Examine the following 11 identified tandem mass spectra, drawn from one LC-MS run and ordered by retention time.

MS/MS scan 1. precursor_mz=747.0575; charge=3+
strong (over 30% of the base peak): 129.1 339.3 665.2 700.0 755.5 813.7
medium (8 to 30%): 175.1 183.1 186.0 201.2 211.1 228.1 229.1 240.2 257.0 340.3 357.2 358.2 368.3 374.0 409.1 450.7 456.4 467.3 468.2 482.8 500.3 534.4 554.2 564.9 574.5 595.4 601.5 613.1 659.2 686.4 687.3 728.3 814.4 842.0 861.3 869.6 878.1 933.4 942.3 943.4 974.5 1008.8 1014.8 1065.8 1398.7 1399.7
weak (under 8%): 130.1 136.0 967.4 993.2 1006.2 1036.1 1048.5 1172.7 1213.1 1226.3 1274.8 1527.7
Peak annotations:
175.1 y1+ +R
686.4 y6+
814.4 y7+ +K
1172.7 y10+ +TQE
1398.7 y12+ +PE
700.0 y12++
1527.7 y13+ +E
813.7 y14++ +V
878.1 y15++ +Q
942.3 y16++ +Q
1006.2 y17++ +Q
229.1 b2+ +EV
613.1 b5+ +QQQ
534.4 b9++
257.0 y2-NH3+
755.5 y13-H2O++
211.1 b2-H2O+
974.5 b17-H2O++
357.2 b3+ or y3-H2O+
358.2 y3-NH3+ or y9+++
687.3 y6+ iso1
1399.7 y12+ iso1
Sequence: EVQQQVEPETQEKPLTTVR
Match probability: 99%
Monoisotopic mass: 2238.1492 Da; Source protein: protein PRRC2C isoform X1 (prrc2c.L, A0A8J0UXG1)

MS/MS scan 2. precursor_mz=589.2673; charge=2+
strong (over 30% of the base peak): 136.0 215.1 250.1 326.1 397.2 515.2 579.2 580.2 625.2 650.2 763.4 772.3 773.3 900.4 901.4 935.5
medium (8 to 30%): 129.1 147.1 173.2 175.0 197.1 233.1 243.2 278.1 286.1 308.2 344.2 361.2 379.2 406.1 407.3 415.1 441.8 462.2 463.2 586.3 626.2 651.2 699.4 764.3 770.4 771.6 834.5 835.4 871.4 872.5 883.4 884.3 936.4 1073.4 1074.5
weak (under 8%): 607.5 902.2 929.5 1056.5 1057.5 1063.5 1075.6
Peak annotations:
175.0 y1+ +R
361.2 y3+ +GE
462.2 y4+ +T
625.2 y5+ +Y
772.3 y6+ +F
900.4 y7+ +Q
1063.5 y8+ +Y
278.1 b2+ +NY
406.1 b3+ +Q
286.1 y2-H2O+
344.2 y3-NH3+
883.4 y7-NH3+
441.8 y7-H2O++
250.1 a2+
136.0 imm(Y)
463.2 y4+ iso1
626.2 y5+ iso1
773.3 y6+ iso1
884.3 y7-NH3+ iso1
901.4 y7+ iso1
Sequence: NYQFYTGER
Match probability: 99%
Monoisotopic mass: 1176.5200 Da

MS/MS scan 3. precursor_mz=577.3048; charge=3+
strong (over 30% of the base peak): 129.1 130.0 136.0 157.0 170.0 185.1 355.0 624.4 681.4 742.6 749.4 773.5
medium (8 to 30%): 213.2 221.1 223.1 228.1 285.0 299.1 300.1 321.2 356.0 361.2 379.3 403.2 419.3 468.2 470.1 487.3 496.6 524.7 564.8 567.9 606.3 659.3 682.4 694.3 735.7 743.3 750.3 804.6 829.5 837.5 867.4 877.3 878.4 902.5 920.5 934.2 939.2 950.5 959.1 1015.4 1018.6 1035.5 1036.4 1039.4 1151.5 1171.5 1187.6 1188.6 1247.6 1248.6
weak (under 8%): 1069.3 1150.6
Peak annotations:
361.2 y2+ +WR
749.4 y5+ +PYK
877.3 y6+ +Q
1035.5 y8+ +SA
1150.6 y9+ +D
1247.6 y10+ +P
624.4 y10++
681.4 y11++ +N
773.5 y13++ +AI
185.1 b2+ +AI
228.1 a3+
157.0 a2+ or y1-H2O+
136.0 imm(Y)
750.3 y5+ iso1
878.4 y6+ iso1
1036.4 y8+ iso1
Sequence: AIAINPDSAQPYKWR
Match probability: 99%
Monoisotopic mass: 1728.8948 Da

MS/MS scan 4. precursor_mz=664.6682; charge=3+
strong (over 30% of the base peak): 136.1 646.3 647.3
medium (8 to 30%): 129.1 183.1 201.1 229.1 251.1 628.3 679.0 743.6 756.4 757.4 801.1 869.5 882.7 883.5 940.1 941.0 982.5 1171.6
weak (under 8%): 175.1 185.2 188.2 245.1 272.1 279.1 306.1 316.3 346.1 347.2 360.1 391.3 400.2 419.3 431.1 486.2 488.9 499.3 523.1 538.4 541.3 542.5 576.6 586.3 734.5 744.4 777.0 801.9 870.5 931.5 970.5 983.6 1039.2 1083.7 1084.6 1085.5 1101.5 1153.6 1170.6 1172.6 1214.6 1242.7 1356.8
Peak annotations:
175.1 y1+ +R
272.1 y2+ +P
400.2 y3+ +Q
499.3 y4+ +V
628.3 y5+ +E
756.4 y6+ +K
869.5 y7+ +L
982.5 y8+ +L
1083.7 y9+ +T
542.5 y9++
1170.6 y10+ +S
1356.8 y12+ +DA
679.0 y12++
743.6 y13++ +E
801.1 y14++ +D
882.7 y15++ +Y
940.1 y16++ +D
229.1 b2+ +LD
1153.6 y10-NH3+
201.1 a2+
136.1 imm(Y)
757.4 y6+ iso1
983.6 y8+ iso1
Sequence: LDYDEDASTLLKEVQPR
Match probability: 99%
Monoisotopic mass: 1990.9848 Da; Source protein: MGC78939 protein (st13.S, Q6DEC8)

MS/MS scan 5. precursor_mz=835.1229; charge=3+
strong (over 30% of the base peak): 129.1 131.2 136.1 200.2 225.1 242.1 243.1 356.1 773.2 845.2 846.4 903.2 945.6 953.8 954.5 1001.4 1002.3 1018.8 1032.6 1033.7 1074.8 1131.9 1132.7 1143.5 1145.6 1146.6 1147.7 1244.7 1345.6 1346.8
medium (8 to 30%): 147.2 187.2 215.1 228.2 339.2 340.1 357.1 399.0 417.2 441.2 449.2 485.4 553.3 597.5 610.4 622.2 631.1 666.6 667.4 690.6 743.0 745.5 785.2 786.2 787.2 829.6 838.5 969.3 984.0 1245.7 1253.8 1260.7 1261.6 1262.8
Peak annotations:
147.2 y1+ +K
846.4 y7+
945.6 y8+ +V
1032.6 y9+ +S
1145.6 y10+ +L
1244.7 y11+ +V
1345.6 y12+ +T
449.2 y12+++
787.2 y14++ +NL
903.2 y16++ +MT
953.8 y17++ +T
1074.8 y19++ +LE
1131.9 y20++ +N
242.1 b2+ +LQ
356.1 b3+ +N
829.6 b15++
129.1 y1-H2O+
225.1 b2-NH3+
339.2 b3-NH3+
1146.6 y10+ iso1
1245.7 y11+ iso1
1346.8 y12+ iso1
Sequence: LQNLETMTNLTVLSVQSNRLTK
Match probability: 99%
Monoisotopic mass: 2502.3476 Da; Source protein: Protein phosphatase 1 regulatory subunit 7 (ppp1r7.L, A0A974CW24)

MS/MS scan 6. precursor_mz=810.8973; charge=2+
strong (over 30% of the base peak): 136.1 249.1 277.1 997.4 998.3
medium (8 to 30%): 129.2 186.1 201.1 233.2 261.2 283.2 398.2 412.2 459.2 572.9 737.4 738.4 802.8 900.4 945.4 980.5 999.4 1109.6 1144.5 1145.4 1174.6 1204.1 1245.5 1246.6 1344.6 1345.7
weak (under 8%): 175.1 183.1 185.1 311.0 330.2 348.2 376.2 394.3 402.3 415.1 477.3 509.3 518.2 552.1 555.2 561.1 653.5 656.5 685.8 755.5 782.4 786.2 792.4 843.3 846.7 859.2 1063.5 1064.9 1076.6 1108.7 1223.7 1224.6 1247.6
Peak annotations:
175.1 y1+ +R
737.4 y6+
900.4 y7+ +Y
997.4 y8+ +P
1144.5 y9+ +F
572.9 y9++
1245.5 y10+ +T
1344.6 y11+ +V
277.1 b2+ +YL
376.2 b3+ +V
249.1 a2+
348.2 a3+
459.2 b4-H2O+ or y4-H2O+
802.8 precursor-NH3++
738.4 y6+ iso1
998.3 y8+ iso1
1145.4 y9+ iso1
1246.6 y10+ iso1
1345.7 y11+ iso1
Sequence: YLVTFPYPYMNGR
Match probability: 99%
Monoisotopic mass: 1619.7806 Da; Source protein: Leucine--tRNA ligase, cytoplasmic (lars1.L, Q6AX83)

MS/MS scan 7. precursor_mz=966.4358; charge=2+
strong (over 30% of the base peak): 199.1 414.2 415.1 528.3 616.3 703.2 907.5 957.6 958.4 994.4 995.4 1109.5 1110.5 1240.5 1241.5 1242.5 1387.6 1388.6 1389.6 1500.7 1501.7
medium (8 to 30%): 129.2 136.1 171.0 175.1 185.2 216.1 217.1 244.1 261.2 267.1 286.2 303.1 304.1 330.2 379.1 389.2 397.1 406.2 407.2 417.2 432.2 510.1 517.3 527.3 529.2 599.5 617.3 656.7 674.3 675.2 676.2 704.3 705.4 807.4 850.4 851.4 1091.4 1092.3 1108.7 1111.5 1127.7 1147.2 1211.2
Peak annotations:
175.1 y1+ +R
406.2 y3+ +CQ
616.3 y5+ +PL
703.2 y6+ +S
850.4 y7+ +F
907.5 y8+ +G
994.4 y9+ +S
1109.5 y10+ +D
1240.5 y11+ +M
1387.6 y12+ +F
1500.7 y13+ +L
216.1 b2+ +QS
432.2 b4+ +SE
389.2 y3-NH3+
199.1 b2-NH3+
414.2 b4-H2O+
415.1 b4-NH3+
527.3 b5-H2O+
528.3 b5-NH3+
674.3 b6-H2O+
517.3 a5+
286.2 y2-NH3+ or b3-NH3+
303.1 b3+ or y2+
957.6 precursor-H2O++
529.2 b5-NH3+ iso1
617.3 y5+ iso1
704.3 y6+ iso1
851.4 y7+ iso1
995.4 y9+ iso1
1110.5 y10+ iso1
1241.5 y11+ iso1
1388.6 y12+ iso1
1501.7 y13+ iso1
Sequence: QSSELFMDSGFSPLCQR
Match probability: 99%
Monoisotopic mass: 1930.8553 Da; Source protein: acetyl-CoA carboxylase (LOC108715603, A0A1L8HZX3)

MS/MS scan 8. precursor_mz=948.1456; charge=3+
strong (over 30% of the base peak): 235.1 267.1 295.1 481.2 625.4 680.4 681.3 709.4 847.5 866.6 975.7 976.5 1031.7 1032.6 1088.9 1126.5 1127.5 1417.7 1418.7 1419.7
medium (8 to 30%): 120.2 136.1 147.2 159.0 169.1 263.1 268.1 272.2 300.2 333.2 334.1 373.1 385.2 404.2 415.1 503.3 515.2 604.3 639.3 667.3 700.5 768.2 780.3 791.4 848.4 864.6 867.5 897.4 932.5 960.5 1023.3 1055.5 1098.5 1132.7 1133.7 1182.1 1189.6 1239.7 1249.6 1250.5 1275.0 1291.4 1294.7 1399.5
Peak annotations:
147.2 y1+ +K
385.2 y3+ +HT
680.4 y6+ +PPT
1249.6 y11+
625.4 y11++
1417.7 y13+ +PA
709.4 y13++
866.6 y17++
975.7 y19++ +SM
1031.7 y20++ +I
1088.9 y21++ +L
1182.1 y22++ +W
1275.0 y24++ +AD
295.1 b2+ +FF
481.2 b4+ +AD
667.3 b5+ +W
780.3 b6+ +L
791.4 y7-H2O+
700.5 y13-H2O++
267.1 a2+
159.0 imm(W)
681.3 y6+ iso1
1250.5 y11+ iso1
1418.7 y13+ iso1
Sequence: FFADWLISMGASVPAPTNKEPPTHTK
Match probability: 90%
Monoisotopic mass: 2841.4160 Da; Source protein: MGC78939 protein (st13.S, Q6DEC8)

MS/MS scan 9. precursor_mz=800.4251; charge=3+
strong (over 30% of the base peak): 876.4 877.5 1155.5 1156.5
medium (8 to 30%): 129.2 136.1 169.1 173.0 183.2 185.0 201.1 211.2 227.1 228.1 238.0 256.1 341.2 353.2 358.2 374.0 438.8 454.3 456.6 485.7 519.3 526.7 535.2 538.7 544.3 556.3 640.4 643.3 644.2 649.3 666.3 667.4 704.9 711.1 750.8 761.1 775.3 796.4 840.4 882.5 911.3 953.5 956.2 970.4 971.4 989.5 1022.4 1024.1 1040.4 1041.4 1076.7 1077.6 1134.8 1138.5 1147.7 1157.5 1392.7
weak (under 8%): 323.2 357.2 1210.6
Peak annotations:
519.3 y4+
666.3 y5+ +F
876.4 y7+ +PI
438.8 y7++
989.5 y8+ +I
1076.7 y9+ +S
1147.7 y10+ +A
185.0 b2+ +AL
454.3 b4+ +IR
840.4 b7+ +QEE
911.3 b8+ +A
1040.4 b9+ +E
1155.5 b10+ +D
649.3 y5-NH3+
971.4 y8-H2O+
877.5 y7+ iso1
1041.4 b9+ iso1
1077.6 y9+ iso1
1156.5 b10+ iso1
Sequence: ALIRQEEAEDPASIPIFWVSK
Match probability: 99%
Monoisotopic mass: 2398.2533 Da; Source protein: Serine/threonine-protein kinase PLK (plk1.L, A0A974C1H5)

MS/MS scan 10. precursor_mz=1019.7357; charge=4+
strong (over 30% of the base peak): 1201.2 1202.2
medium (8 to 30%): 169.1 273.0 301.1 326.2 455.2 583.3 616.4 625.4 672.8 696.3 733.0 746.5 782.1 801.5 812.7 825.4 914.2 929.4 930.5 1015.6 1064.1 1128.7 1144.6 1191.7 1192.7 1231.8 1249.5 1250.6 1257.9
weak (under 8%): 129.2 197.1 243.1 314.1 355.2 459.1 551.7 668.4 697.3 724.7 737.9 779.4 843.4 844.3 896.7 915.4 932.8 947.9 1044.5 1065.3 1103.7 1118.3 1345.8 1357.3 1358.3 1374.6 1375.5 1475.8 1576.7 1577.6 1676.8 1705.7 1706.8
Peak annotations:
355.2 y3+ +HAK
843.4 y7+
914.2 y8+ +A
1144.6 y10+ +TE
1374.6 y12+ +ET
1475.8 y13+ +T
1576.7 y14+ +T
1705.7 y15+ +E
1201.2 y21++
1257.9 y22++ +I
1064.1 y28+++
301.1 b2+ +NW
1249.5 b11+
625.4 b11++
746.5 b13++ +IE
782.1 b14++ +A
129.2 y1-H2O+
825.4 y7-H2O+
668.4 b6-H2O+
616.4 b11-H2O++
273.0 a2+
915.4 y8+ iso1
1375.5 y12+ iso1
1577.6 y14+ iso1
1706.8 y15+ iso1
Sequence: NWGSIKEAFSEIEAIPVEEQIETTETTEATEEEHAK
Match probability: 90%
Monoisotopic mass: 4074.9070 Da

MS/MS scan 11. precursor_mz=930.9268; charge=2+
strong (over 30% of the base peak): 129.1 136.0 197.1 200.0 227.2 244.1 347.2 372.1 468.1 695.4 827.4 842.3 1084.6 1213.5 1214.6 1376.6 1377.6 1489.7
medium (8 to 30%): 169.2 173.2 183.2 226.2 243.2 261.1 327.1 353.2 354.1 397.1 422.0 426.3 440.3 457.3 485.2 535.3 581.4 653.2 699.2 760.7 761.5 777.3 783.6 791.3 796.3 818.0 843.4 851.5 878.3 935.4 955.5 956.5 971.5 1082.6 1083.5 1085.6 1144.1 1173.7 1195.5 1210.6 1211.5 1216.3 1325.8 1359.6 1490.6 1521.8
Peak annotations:
244.1 y2+ +PK
347.2 y3+ +C
581.4 y5+ +YA
695.4 y6+ +N
842.3 y7+ +F
955.5 y8+ +L
1084.6 y9+ +E
1213.5 y10+ +E
1376.6 y11+ +Y
1489.7 y12+ +I
173.2 b2+ +GD
372.1 b4+ +AQ
485.2 b5+ +I
777.3 b7+ +YE
129.1 y1-H2O+
1195.5 y10-H2O+
1359.6 y11-NH3+
354.1 b4-H2O+
468.1 b5-NH3+
457.3 a5+
878.3 a8+
226.2 y2-H2O+ or b3-H2O+
136.0 imm(Y)
1085.6 y9+ iso1
1214.6 y10+ iso1
1377.6 y11+ iso1
1490.6 y12+ iso1
Sequence: GDAQIYEELFNYACPK
Match probability: 99%
Monoisotopic mass: 1859.8400 Da

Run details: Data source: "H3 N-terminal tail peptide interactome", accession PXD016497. The sample was obtained from Xenopus laevis. Conditions of this sample: material: egg extract; extract: biotinylated H3.3 N-terminal tail peptide pull-down, streptavidin beads. The protease used was trypsin. Precursors were fragmented using HCD; instrument: Orbitrap Fusion. Fragment masses are of low resolution, good to about 0.5 m/z.